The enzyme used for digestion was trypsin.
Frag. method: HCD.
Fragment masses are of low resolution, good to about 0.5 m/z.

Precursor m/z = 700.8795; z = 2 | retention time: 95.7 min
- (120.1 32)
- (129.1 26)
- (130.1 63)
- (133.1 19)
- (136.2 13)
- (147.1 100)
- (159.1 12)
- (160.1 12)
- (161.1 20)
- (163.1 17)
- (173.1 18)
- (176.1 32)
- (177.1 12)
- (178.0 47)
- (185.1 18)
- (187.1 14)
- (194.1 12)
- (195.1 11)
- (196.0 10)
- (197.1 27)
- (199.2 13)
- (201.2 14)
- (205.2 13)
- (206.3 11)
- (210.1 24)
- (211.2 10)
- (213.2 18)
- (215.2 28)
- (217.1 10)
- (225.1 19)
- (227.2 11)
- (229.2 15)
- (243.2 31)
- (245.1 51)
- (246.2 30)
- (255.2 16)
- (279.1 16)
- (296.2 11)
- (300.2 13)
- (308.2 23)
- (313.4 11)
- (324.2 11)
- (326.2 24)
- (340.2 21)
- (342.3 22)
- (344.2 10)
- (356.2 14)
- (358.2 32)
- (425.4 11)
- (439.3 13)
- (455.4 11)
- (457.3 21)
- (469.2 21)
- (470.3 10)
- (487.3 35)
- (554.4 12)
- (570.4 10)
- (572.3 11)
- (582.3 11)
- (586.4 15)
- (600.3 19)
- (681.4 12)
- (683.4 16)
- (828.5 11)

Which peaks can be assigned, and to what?
* 129.1 = y1-H2O+
* 130.1 = y1-NH3+
* 147.1 = y1+
* 215.2 = a2+
* 225.1 = b2-H2O+
* 229.2 = y2-NH3+
* 243.2 = b2+
* 340.2 = b3-H2O+
* 358.2 = b3+
* 469.2 = b4-H2O+
* 487.3 = b4+
* 572.3 = a5+ or y5-NH3+
* 582.3 = b5-H2O+
* 600.3 = b5+
* 681.4 = b6-H2O+

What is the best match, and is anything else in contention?
* EIDEIVIELTVQ	0.99

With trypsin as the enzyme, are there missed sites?
Zero missed sites.